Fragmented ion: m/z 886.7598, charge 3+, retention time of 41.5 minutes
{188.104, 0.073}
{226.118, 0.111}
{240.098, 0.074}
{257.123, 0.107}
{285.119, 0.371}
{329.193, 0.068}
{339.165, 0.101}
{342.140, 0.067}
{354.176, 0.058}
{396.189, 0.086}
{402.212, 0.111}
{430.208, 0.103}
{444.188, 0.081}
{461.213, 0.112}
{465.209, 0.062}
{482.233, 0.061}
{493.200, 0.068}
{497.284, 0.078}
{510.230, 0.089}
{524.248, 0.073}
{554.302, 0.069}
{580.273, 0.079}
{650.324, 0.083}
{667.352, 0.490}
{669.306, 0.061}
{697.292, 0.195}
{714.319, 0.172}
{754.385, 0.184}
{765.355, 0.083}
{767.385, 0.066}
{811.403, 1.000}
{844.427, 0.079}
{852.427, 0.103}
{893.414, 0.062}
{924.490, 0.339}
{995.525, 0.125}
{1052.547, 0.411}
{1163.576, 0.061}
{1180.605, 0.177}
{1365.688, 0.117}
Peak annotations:
int(GPA) 226.118
int(QQ) 257.123
int(GNP[+15.9949]) 285.119
y3 329.193
int(SPGP) 339.165
int(GNP[+15.9949]G) 342.140
int(PAGQ) 354.176
int(P[+15.9949]GPAG) 396.189
int(PAGQQ) 482.233
y5 497.284
int(PGNP[+15.9949]GA) 510.230
y6 554.302
y7-NH3 650.324
y7 667.352
b8-NH3 697.292
b8 714.319
y8 754.385
y17²⁺ 767.385
y9 811.403
y19²⁺ 844.427
y10 924.490
y11 995.525
y12 1052.547
y13-NH3 1163.576
y13 1180.605
y15 1365.688
Proposed peptide: GFPGNP[+15.9949]GAP[+15.9949]GSPGPAGQQGAIGSP[+15.9949]GPAGPR
Probability correct: 0.10
Alternative assignments: GFPGNP[+15.9949]GAPGSP[+15.9949]GPAGQQGAIGSP[+15.9949]GPAGPR 0.10; GFP[+15.9949]GNPGAP[+15.9949]GSPGPAGQQGAIGSP[+15.9949]GPAGPR 0.10; GFP[+15.9949]GNPGAPGSP[+15.9949]GPAGQQGAIGSP[+15.9949]GPAGPR 0.10
The peaks do not settle the modification site.

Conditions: Material from Homo sapiens was analysed. Proteins were cut into peptides with trypsin. Fragmentation: HCD; instrument: LTQ Orbitrap Velos.